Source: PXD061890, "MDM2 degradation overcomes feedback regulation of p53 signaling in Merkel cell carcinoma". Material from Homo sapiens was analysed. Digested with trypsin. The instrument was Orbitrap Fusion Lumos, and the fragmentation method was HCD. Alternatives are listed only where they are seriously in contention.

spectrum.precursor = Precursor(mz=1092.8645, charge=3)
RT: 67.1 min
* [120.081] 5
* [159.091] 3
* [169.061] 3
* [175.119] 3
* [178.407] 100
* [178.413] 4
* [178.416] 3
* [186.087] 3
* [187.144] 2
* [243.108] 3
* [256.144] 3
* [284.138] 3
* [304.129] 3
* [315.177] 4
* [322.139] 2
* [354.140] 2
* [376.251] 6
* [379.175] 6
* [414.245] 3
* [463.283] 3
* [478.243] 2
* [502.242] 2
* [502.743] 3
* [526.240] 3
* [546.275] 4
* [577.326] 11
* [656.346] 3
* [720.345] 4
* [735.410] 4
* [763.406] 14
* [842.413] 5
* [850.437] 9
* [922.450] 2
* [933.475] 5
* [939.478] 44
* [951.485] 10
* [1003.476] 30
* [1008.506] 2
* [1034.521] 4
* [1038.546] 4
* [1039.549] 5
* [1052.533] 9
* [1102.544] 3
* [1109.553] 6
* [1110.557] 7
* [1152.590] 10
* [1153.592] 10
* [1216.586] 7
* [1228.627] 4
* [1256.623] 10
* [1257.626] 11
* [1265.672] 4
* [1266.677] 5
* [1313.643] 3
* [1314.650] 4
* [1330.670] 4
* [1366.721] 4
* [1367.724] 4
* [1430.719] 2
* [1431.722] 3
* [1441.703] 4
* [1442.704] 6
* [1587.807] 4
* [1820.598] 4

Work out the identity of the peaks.
y1 +R: 175.119
y3 +GM[+15.9949]: 379.175
y4 +V: 478.243
y6 +NQ: 720.345
y8 +PW: 1003.476
y8^2: 502.242
y9 +V: 1102.544
y10 +N: 1216.586
y12 +TI: 1430.719
b1 +[+304.2071]-A: 376.251
b2 +S: 463.283
b3 +N: 577.326
b4 +W: 763.406
b5 +S: 850.437
b6 +T: 951.485
b7 +T: 1052.533
b8 +G: 1109.553
b9 +F: 1256.623
b10 +G: 1313.643
b11 +Q: 1441.703
y3-CH4SO: 315.177
y4-CH4SO: 414.245
y6-CH4SO: 656.346
y8-CH4SO: 939.478
y9-CH4SO: 1038.546
y10-CH4SO: 1152.590
y11-CH4SO: 1265.672
y12-CH4SO: 1366.721
b6-H2O: 933.475
b7-H2O: 1034.521
a4: 735.410
a9: 1228.627
internal GQG: 243.108
internal GYT-H2O: 304.129
internal GYT: 322.139
internal PWNQ: 526.240
immonium F: 120.081
immonium W: 159.091
y9-CH4SO+i: 1039.549
b8+i: 1110.557
y10-CH4SO+i: 1153.592
b9+i: 1257.626
y11-CH4SO+i: 1266.677
b10+i: 1314.650
y12-CH4SO+i: 1367.724
y12+i: 1431.722
b11+i: 1442.704

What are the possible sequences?
[+304.2071]-ASNWSTTGFGQGQGYTINVPWNQVGM[+15.9949]R
Probability: 99%

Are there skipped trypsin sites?
It has none.

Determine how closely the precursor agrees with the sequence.
Error in ppm: -0.8 (calculated m/z 1092.8654).

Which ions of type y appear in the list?
y1, y3, y4, y6, y8, y9, y10 and y12.

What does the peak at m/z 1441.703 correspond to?
m/z 1441.703 corresponds to b11, i.e. the first 11 residues (ASNWSTTGFGQ), charge 1+.